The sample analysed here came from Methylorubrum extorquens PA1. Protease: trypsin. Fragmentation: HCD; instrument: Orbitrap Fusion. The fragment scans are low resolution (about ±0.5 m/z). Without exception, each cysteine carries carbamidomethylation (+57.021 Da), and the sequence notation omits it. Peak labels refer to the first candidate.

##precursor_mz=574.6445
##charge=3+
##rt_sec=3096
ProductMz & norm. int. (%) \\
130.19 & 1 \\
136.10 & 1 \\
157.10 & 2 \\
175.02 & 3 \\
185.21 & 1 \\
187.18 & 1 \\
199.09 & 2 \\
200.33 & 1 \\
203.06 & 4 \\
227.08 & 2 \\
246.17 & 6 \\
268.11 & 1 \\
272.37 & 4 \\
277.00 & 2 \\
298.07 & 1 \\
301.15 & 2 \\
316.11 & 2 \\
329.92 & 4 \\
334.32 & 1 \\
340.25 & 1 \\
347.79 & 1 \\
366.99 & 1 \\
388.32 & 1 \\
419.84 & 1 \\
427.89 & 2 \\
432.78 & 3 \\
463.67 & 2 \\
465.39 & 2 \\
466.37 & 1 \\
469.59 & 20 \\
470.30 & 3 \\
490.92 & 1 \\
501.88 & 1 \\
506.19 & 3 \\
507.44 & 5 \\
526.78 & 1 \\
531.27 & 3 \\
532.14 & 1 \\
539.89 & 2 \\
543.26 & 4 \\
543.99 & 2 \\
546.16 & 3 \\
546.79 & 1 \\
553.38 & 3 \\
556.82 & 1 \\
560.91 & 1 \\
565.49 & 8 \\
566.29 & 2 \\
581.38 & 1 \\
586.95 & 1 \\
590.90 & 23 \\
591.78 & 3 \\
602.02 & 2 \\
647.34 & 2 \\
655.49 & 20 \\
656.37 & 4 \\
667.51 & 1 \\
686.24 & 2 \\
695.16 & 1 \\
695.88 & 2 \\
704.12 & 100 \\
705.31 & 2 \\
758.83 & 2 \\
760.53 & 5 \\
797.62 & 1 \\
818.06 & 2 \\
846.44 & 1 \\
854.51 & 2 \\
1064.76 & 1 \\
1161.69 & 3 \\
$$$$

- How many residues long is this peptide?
  It contains 16 residues.

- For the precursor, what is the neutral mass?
  M = (m/z − 1.00728) × 3 = 1720.912 Da.

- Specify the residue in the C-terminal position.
  R, arginine.

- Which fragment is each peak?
  y2 +AR (246.17); y5 +PAE (543.26); y5++ (272.37); y8 +PLT (854.51); y8++ (427.89); y12++ (655.49); y13++ +P (704.12); y13+++ (469.59); y14++ +L (760.53); b2 +SD (203.06); y10-H2O++ (553.38); b11-H2O (1161.69)

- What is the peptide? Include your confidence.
  SDLPEGIRPLTPAEAR
Est. probability: 0.99
Runners-up: n/a

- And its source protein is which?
  Putative CoxF (TK0001_2469, A0A2N9ANY2), residues 2 to 17.

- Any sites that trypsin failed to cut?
  None were missed.